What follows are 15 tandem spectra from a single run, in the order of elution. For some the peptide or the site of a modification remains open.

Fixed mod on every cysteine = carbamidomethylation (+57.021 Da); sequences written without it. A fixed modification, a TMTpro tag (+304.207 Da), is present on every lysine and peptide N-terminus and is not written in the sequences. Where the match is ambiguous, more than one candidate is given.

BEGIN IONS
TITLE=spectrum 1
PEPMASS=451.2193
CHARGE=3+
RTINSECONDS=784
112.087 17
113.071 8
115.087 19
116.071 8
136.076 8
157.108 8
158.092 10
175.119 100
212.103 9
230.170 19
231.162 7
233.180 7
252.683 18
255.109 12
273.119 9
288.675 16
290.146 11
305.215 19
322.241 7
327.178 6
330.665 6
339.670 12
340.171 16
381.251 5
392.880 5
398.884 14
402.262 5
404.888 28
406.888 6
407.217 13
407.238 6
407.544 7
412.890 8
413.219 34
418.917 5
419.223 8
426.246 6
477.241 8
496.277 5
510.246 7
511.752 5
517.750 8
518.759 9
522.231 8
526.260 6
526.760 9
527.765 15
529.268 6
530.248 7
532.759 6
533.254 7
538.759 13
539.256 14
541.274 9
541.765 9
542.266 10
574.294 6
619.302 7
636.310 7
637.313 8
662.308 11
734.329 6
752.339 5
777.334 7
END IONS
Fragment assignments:
175.119 → y(1) +R
290.146 → y(2) +D
231.162 → b(1)^2+ +R
288.675 → b(2)^2+ +D
157.108 → y(1)-18
158.092 → y(1)-17
273.119 → y(2)-17
339.670 → y(5)-98^2+
112.087 → immonium R-17
136.076 → immonium Y
305.215 → cleaved tag
Proposed peptides:
  RDS[Phospho]YRDR 0.90
Calculated monoisotopic mass: 1350.6366 Da
Matched intensity: 30%
Order not fixed by the main ion series: S3-R5

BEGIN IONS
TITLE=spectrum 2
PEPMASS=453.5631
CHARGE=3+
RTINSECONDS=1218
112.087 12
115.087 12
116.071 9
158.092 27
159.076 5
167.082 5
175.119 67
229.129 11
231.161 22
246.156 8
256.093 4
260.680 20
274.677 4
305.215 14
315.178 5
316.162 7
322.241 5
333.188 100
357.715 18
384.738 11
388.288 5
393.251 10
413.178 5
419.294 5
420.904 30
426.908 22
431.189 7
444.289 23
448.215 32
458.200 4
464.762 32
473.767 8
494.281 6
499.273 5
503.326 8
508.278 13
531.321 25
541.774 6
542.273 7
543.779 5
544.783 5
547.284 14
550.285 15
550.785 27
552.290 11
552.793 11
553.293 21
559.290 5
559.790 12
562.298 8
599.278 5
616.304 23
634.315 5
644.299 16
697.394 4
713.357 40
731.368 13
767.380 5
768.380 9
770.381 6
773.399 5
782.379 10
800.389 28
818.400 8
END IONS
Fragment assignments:
175.119 → y(1) +R
246.156 → y(2) +A
333.188 → y(3) +S
448.215 → y(4) +D
547.284 → y(5) +V
231.161 → b(1)^2+ +R
274.677 → b(2)^2+ +S
158.092 → y(1)-17
229.129 → y(2)-17
315.178 → y(3)-18
316.162 → y(3)-17
431.189 → y(4)-17
616.304 → y(6)-98
713.357 → y(7)-98
800.389 → y(8)-98
531.321 → b(2)-17
357.715 → b(4)-98^2+
464.762 → b(6)-98^2+
508.278 → b(7)-98^2+
420.904 → p-98^3+
159.076 → SA internal
112.087 → immonium R-17
305.215 → cleaved tag
Proposed peptides:
  RSPS[Phospho]VDSAR 0.55
  RS[Phospho]PSVDSAR 0.40

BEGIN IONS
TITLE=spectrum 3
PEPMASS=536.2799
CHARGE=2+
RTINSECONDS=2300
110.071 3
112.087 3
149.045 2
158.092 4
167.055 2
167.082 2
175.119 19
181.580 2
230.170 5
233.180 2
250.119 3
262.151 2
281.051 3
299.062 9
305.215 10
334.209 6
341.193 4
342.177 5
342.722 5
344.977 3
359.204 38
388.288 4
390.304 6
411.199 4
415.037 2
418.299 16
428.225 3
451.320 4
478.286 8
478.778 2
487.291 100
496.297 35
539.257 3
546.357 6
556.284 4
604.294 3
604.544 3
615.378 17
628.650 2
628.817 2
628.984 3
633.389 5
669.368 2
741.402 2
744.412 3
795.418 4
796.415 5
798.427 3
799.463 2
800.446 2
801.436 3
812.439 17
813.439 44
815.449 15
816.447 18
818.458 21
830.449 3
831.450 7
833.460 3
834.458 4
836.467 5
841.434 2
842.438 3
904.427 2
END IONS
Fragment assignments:
175.119 → y(1) +R
262.151 → y(2) +S
359.204 → y(3) +P
418.299 → b(1) +I
546.357 → b(3) +AG
158.092 → y(1)-17
341.193 → y(3)-18
342.177 → y(3)-17
428.225 → y(4)-98
556.284 → y(6)-98
615.378 → b(4)-98
799.463 → b(6)-98
390.304 → a(1)
487.291 → p-98^2+
112.087 → immonium R-17
305.215 → cleaved tag
Proposed peptides:
  IAGS[Phospho]PSR 0.40
  IAGSS[Phospho]PR 0.20
  IAGS[Phospho]SPR 0.10

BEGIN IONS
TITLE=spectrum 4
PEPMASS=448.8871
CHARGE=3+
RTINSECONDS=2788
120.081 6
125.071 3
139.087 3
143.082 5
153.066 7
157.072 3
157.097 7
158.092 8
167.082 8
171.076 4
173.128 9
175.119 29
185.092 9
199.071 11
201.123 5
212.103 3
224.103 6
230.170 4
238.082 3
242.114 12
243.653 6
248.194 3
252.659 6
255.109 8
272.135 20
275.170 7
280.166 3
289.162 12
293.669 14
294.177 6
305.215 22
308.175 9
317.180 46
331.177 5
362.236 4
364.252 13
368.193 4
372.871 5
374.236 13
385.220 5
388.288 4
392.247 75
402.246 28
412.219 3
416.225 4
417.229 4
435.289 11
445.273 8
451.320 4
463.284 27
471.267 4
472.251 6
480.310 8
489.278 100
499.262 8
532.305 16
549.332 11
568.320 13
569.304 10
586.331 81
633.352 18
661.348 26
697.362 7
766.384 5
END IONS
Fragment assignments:
175.119 → y(1) +R
289.162 → y(2) +N
402.246 → y(3) +L
489.278 → y(4) +S
586.331 → y(5) +P
293.669 → y(5)^2+
392.247 → b(1) +S
463.284 → b(2) +A
158.092 → y(1)-17
272.135 → y(2)-17
385.220 → y(3)-17
471.267 → y(4)-18
472.251 → y(4)-17
568.320 → y(5)-18
569.304 → y(5)-17
697.362 → y(6)-18
445.273 → b(2)-18
532.305 → b(3)-98
661.348 → b(4)-98
364.252 → a(1)
435.289 → a(2)
416.225 → p-98^3+
157.097 → PS-28 internal
167.082 → PS-18 internal
173.128 → SL-28 internal
185.092 → PS internal
201.123 → SL internal
412.219 → PSLN internal
305.215 → cleaved tag
Proposed peptides:
  SAS[Phospho]EPSLNR 0.99
Calculated monoisotopic mass: 1343.6407 Da
Matched intensity: 69%
Order not fixed by the main ion series: S3-E4

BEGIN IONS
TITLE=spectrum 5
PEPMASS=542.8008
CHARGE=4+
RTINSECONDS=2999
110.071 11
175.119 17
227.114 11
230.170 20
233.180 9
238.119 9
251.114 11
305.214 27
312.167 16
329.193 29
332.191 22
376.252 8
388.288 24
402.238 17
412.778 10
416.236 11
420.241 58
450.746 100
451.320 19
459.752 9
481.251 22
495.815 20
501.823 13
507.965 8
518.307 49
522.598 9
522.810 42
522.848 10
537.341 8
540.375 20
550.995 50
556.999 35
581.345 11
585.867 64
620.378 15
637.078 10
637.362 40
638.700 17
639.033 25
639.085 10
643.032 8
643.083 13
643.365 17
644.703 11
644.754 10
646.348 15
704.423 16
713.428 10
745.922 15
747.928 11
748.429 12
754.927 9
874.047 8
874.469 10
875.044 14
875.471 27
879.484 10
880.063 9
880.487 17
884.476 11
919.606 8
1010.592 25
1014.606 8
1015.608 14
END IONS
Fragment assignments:
175.119 → y(1) +R
329.193 → y(3) +PG
501.823 → y(7)^2+
537.341 → y(8)^2+ +A
585.867 → y(9)^2+ +P
420.241 → b(1) +D
332.191 → b(3)^2+ +SR
416.236 → b(5)^2+ +PA
312.167 → y(3)-17
620.378 → y(10)-98^2+
704.423 → y(12)-98^2+
450.746 → b(6)-98^2+
518.307 → p-98^4+
305.214 → cleaved tag
Proposed peptides:
  DSRPAS[Phospho]PAGALKPGR 0.99
Calculated monoisotopic mass: 2167.1760 Da
Matched intensity: 36%
Order not fixed by the main ion series: S2-R3, P4-A5, G9-K12, P13-G14

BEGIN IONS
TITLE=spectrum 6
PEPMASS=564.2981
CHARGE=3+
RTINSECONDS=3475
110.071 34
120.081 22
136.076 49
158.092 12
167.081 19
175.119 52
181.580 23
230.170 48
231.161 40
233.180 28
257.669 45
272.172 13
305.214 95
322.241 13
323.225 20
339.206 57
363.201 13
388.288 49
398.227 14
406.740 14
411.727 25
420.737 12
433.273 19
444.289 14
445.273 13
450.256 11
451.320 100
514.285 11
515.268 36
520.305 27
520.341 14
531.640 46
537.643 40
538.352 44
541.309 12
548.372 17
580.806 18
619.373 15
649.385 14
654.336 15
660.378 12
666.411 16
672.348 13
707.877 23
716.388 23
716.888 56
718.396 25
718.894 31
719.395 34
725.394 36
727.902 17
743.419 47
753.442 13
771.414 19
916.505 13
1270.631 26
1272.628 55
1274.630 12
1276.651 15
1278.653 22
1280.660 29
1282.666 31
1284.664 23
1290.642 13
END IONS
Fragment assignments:
451.320 → y(1) +K
538.352 → y(2) +S
666.411 → y(3) +Q
753.442 → y(4) +S
916.505 → y(5) +Y
231.161 → b(1)^2+ +R
520.341 → y(2)-18
649.385 → y(3)-17
339.206 → b(3)-98^2+
420.737 → b(4)-98^2+
531.640 → p-98^3+
120.081 → immonium F
136.076 → immonium Y
305.214 → cleaved tag
Proposed peptides:
  RFS[Phospho]YSQSK 0.99
Calculated monoisotopic mass: 1689.8737 Da
Matched intensity: 30%
Order not fixed by the main ion series: F2-S3

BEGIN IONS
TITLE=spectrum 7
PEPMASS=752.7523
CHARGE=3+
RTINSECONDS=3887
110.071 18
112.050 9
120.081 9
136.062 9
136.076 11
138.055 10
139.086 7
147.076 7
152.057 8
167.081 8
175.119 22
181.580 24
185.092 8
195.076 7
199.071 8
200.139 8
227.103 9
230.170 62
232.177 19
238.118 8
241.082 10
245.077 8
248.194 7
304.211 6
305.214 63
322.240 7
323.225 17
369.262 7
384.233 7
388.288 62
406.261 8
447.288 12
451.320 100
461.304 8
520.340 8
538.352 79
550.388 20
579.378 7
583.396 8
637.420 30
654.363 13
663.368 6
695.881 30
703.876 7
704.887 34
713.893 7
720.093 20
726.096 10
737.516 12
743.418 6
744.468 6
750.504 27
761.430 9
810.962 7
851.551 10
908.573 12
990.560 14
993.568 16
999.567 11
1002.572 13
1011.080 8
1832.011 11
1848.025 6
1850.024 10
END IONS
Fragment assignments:
451.320 → y(1) +K
538.352 → y(2) +S
637.420 → y(3) +V
750.504 → y(4) +L
851.551 → y(5) +T
908.573 → y(6) +G
737.516 → b(1) +K
369.262 → b(1)^2+
520.340 → y(2)-18
447.288 → b(3)-98^2+
654.363 → b(7)-98^2+
704.887 → b(8)-98^2+
761.430 → b(9)-98^2+
810.962 → b(10)-98^2+
720.093 → p-98^3+
305.214 → cleaved tag
Proposed peptides:
  KSS[Phospho]ENNGTLVSK 0.85
  KS[Phospho]SENNGTLVSK 0.15
Calculated monoisotopic mass: 2255.2344 Da
Matched intensity: 42%
Order not fixed by the main ion series: S2-N6

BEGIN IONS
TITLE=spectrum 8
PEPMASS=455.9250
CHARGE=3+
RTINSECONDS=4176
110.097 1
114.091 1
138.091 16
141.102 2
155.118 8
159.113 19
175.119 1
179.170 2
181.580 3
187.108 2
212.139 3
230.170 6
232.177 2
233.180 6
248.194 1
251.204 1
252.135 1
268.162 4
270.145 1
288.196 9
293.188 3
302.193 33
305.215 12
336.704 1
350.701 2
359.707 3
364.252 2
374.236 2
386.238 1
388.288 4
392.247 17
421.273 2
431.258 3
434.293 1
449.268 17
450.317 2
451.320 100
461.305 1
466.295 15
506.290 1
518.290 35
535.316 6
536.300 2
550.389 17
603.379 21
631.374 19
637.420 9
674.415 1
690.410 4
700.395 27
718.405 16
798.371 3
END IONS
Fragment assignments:
451.320 → y(1) +K
550.389 → y(2) +V
637.420 → y(3) +S
392.247 → b(1) +S
449.268 → b(2) +G
434.293 → y(1)-17
431.258 → b(2)-18
518.290 → b(3)-98
631.374 → b(4)-98
718.405 → b(5)-98
798.371 → b(5)-18
364.252 → a(1)
421.273 → a(2)
159.113 → SV-28 internal
187.108 → SV internal
305.215 → cleaved tag
Proposed peptides:
  SGS[Phospho]ISVK 0.98
Calculated monoisotopic mass: 1364.7562 Da
Matched intensity: 58%
Order not fixed by the main ion series: S3-I4

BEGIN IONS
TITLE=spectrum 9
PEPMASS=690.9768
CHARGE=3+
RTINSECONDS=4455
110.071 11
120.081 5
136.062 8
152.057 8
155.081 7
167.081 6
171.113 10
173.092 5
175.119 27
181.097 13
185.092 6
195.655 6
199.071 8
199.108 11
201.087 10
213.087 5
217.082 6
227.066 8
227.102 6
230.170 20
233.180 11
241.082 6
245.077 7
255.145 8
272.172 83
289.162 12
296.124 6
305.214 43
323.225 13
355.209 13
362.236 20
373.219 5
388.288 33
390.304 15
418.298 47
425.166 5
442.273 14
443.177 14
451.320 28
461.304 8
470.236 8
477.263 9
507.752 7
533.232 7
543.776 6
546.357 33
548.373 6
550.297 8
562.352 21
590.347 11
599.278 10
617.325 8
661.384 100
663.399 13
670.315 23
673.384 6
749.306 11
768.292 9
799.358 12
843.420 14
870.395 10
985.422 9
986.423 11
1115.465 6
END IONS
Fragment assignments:
175.119 → y(1) +R
272.172 → y(2) +P
768.292 → y(6)
418.298 → b(1) +I
546.357 → b(2) +Q
661.384 → b(3) +D
255.145 → y(2)-17
355.209 → y(3)-98
470.236 → y(4)-98
599.278 → y(5)-98
670.315 → y(6)-98
799.358 → y(7)-98
870.395 → y(8)-98
985.422 → y(9)-98
390.304 → a(1)
171.113 → PT-28 internal
173.092 → AE-28 internal
181.097 → PT-18 internal
185.092 → DP-28 internal
199.108 → PT internal
201.087 → AE internal
213.087 → DP internal
217.082 → ED-28 internal
227.066 → ED-18 internal
245.077 → ED internal
443.177 → DPTE internal
305.214 → cleaved tag
986.423 → y(9)-98 isotope
Proposed peptides:
  IQDPTEDAEAEDT[Phospho]PR 0.99
Calculated monoisotopic mass: 2069.9115 Da
Matched intensity: 60%
Order not fixed by the main ion series: P4-E9, A10-T13

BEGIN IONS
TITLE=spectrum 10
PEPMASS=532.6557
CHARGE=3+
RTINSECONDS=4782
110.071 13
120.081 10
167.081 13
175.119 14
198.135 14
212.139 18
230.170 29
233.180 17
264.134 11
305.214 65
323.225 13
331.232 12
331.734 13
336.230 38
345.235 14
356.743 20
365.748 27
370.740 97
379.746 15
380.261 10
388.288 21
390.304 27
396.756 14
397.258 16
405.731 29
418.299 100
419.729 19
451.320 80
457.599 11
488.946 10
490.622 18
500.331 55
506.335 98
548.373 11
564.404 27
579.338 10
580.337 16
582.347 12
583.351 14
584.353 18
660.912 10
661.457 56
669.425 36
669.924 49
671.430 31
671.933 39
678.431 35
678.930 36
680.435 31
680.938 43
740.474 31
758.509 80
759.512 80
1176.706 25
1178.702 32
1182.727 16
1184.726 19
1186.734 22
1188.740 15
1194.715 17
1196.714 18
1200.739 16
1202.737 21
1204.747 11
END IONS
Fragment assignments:
451.320 → y(1) +K
564.404 → y(2) +L
661.457 → y(3) +P
331.232 → y(3)^2+
758.509 → y(4) +P
418.299 → b(1) +L
336.230 → b(3)^2+ +PR
419.729 → b(4)^2+ +S[Phospho]
740.474 → b(4)-98
370.740 → b(4)-98^2+
390.304 → a(1)
305.214 → cleaved tag
Proposed peptides:
  LPRS[Phospho]PPLK 0.99
Calculated monoisotopic mass: 1594.9457 Da
Matched intensity: 34%
Order not fixed by the main ion series: P2-R3

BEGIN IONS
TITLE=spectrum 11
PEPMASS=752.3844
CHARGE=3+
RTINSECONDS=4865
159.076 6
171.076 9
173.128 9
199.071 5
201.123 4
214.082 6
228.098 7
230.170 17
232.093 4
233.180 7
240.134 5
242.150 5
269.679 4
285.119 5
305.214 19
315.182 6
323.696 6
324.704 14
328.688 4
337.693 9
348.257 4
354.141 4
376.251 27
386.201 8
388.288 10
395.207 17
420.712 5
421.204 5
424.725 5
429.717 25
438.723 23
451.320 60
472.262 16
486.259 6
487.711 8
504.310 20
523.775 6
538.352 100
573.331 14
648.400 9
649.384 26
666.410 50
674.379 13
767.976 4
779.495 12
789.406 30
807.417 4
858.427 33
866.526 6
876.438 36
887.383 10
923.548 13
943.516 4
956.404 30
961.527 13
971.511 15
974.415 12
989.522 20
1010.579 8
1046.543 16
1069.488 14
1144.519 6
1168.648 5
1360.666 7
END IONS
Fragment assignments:
451.320 → y(1) +K
538.352 → y(2) +S
269.679 → y(2)^2+
666.410 → y(3) +Q
779.495 → y(4) +L
866.526 → y(5) +S
923.548 → y(6) +G
1010.579 → y(7) +S
1168.648 → y(9) +GT
376.251 → b(1) +A
504.310 → b(2) +Q
887.383 → b(5) +S[Phospho]TD
974.415 → b(6) +S
1144.519 → b(8) +LG
648.400 → y(3)-18
649.384 → y(3)-17
324.704 → y(3)-18^2+
573.331 → b(3)-98
674.379 → b(4)-98
789.406 → b(5)-98
956.404 → b(6)-18
989.522 → b(7)-98
1069.488 → b(7)-18
1046.543 → b(8)-98
348.257 → a(1)
159.076 → GT internal
173.128 → SL-28 internal
201.123 → SL internal
214.082 → SGS-18 internal
232.093 → SGS internal
242.150 → LQ internal
386.201 → GSLQ internal
305.214 → cleaved tag
Proposed peptides:
  AQS[Phospho]TDSLGTSGSLQSK 0.90
  AQST[Phospho]DSLGTSGSLQSK 0.10
Calculated monoisotopic mass: 2254.1339 Da
Matched intensity: 64%
Order not fixed by the main ion series: S3-D5

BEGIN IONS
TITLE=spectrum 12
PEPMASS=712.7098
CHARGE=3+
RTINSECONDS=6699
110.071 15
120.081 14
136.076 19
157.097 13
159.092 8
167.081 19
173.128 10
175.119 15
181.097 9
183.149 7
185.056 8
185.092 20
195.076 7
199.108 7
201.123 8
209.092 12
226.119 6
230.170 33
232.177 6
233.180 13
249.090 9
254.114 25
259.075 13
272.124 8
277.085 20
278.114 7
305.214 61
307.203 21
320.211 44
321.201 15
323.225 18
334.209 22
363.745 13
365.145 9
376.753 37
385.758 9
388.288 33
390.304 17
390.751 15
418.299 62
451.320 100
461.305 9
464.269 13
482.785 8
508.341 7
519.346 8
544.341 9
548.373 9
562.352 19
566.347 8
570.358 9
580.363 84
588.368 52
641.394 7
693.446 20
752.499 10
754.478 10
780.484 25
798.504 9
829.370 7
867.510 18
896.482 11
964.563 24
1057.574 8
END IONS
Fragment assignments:
451.320 → y(1) +K
580.363 → y(2) +E
693.446 → y(3) +I
780.484 → y(4) +S
867.510 → y(5) +S
964.563 → y(6) +P
482.785 → y(6)^2+
418.299 → b(1) +I
519.346 → b(2) +T
896.482 → b(5) +S[Phospho]PL
562.352 → y(2)-18
588.368 → b(3)-98
798.504 → b(5)-98
390.304 → a(1)
254.114 → PSS-18 internal
272.124 → PSS internal
305.214 → cleaved tag
Proposed peptides:
  ITS[Phospho]PLM[Oxidation]EPSSIEK 0.99
Calculated monoisotopic mass: 2135.1082 Da
Matched intensity: 46%
Order not fixed by the main ion series: S3-L5, M6-E7

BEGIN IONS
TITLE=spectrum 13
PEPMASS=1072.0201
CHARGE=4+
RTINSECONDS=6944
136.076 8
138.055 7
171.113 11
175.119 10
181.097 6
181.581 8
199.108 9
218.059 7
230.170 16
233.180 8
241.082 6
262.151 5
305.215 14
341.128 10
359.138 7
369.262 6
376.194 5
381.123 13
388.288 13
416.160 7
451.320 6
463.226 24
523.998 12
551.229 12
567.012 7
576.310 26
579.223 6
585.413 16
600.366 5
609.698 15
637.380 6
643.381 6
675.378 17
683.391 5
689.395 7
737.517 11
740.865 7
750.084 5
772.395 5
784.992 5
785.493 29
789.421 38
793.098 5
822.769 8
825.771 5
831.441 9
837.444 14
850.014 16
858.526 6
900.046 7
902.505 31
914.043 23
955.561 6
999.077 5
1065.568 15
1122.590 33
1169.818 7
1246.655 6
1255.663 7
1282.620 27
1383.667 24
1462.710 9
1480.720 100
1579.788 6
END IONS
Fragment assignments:
175.119 → y(1) +R
262.151 → y(2) +S
376.194 → y(3) +N
463.226 → y(4) +S
576.310 → y(5) +L
675.378 → y(6) +V
789.421 → y(7) +N
902.505 → y(8) +L
1065.568 → y(9) +Y
1122.590 → y(10) +G
1282.620 → y(11) +C
1383.667 → y(12) +T
1480.720 → y(13) +P
740.865 → y(13)^2+
1579.788 → y(14) +V
737.517 → b(1) +K
369.262 → b(1)^2+
1169.818 → b(2) +K
585.413 → b(2)^2+
785.493 → b(6)^2+
523.998 → b(6)^3+
850.014 → b(7)^2+ +E
567.012 → b(7)^3+
914.043 → b(8)^2+ +Q
609.698 → b(8)^3+
772.395 → y(7)-17
1462.710 → y(13)-18
955.561 → b(9)-98^2+
999.077 → b(10)-98^2+
171.113 → PT-28 internal
181.097 → PT-18 internal
199.108 → PT internal
218.059 → CG internal
341.128 → PTC-18 internal
359.138 → PTC internal
381.123 → CGY internal
416.160 → PTCG internal
579.223 → PTCGY internal
136.076 → immonium Y
305.215 → cleaved tag
Proposed peptides:
  KKPSTDEQT[Phospho]SS[Phospho]AEEDVPTCGYLNVLSNSR 0.65
  KKPSTDEQTS[Phospho]S[Phospho]AEEDVPTCGYLNVLSNSR 0.20
  KKPSTDEQT[Phospho]S[Phospho]SAEEDVPTCGYLNVLSNSR 0.10

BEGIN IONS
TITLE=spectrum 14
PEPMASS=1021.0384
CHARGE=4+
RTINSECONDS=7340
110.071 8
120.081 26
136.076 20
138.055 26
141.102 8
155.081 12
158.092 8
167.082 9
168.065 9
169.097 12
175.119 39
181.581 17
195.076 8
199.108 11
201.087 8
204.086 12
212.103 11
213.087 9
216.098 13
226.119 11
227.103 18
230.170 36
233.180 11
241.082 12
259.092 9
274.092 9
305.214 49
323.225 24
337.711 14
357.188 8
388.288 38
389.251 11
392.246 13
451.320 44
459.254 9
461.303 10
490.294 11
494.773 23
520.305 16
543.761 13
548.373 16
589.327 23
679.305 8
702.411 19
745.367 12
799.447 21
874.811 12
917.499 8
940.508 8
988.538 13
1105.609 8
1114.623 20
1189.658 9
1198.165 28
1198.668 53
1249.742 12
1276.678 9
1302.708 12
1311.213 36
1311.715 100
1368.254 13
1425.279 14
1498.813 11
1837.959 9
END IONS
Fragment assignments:
175.119 → y(1) +R
389.251 → y(3) +TI
589.327 → y(5) +AE
1249.742 → y(8) +EVK
1198.165 → y(19)^2+
1311.213 → y(21)^2+ +PE
392.246 → b(1) +S
520.305 → b(2) +Q
158.092 → y(1)-17
1105.609 → y(17)-17^2+
1189.658 → y(19)-17^2+
1302.708 → y(21)-17^2+
702.411 → b(4)-98
917.499 → b(6)-98
988.538 → b(7)-98
120.081 → immonium F
305.214 → cleaved tag
1198.668 → y(19)^2+ isotope
1311.715 → y(21)^2+ isotope
Proposed peptides:
  SQS[Phospho]LTNAFNLPEPAPPRPSLSQDEVKAETIR 0.75
  SQSLT[Phospho]NAFNLPEPAPPRPSLSQDEVKAETIR 0.15

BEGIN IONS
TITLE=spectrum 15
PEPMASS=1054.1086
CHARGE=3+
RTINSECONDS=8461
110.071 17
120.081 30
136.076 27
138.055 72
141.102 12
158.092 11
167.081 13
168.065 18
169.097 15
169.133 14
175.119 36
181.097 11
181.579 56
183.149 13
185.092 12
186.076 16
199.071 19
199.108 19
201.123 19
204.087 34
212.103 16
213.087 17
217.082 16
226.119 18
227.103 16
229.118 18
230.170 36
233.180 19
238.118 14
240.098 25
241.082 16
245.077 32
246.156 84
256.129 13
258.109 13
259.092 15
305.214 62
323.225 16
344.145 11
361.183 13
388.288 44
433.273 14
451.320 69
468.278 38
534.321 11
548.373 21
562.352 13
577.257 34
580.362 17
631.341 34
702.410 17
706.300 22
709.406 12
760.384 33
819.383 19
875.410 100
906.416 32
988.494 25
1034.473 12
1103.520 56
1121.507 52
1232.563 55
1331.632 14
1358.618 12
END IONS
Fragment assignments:
175.119 → y(1) +R
246.156 → y(2) +A
361.183 → y(3) +D
181.097 → y(3)^2+
577.257 → y(5) +SE
706.300 → y(6) +E
819.383 → y(7) +L
906.416 → y(8) +S
1034.473 → y(9) +Q
1121.507 → y(10) +S
468.278 → b(1) +Y
631.341 → b(2) +Y
760.384 → b(3) +E
875.410 → b(4) +D
988.494 → b(5) +L
1103.520 → b(6) +D
1232.563 → b(7) +E
1331.632 → b(8) +V
158.092 → y(1)-17
199.071 → ES-18 internal
201.123 → SL internal
217.082 → ES internal
229.118 → DL internal
245.077 → ED internal
344.145 → DLD internal
136.076 → immonium Y
305.214 → cleaved tag
Proposed peptides:
  YYEDLDEVSSTS[Phospho]S[Phospho]VSQSLESEDAR 0.15
  YYEDLDEVSS[Phospho]TSS[Phospho]VSQSLESEDAR 0.10
  YYEDLDEVSS[Phospho]TS[Phospho]SVSQSLESEDAR 0.10
  YYEDLDEVS[Phospho]STSS[Phospho]VSQSLESEDAR 0.10

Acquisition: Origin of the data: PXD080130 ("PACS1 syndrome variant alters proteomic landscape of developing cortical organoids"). Sample origin: Homo sapiens. Organoids were sonicated and digested with trypsin on S-Traps, then labelled in five TMTpro 16-plexes with a pooled reference channel. Peptides were split for high-pH reverse-phase fractionation (8 fractions) and Fe-NTA phosphopeptide enrichment (5 fractions), then analysed on an Orbitrap Fusion Lumos. Experimental condition: material: cortical organoids. Enzyme: trypsin. Note that the data were acquired on Orbitrap Fusion Lumos with HCD fragmentation.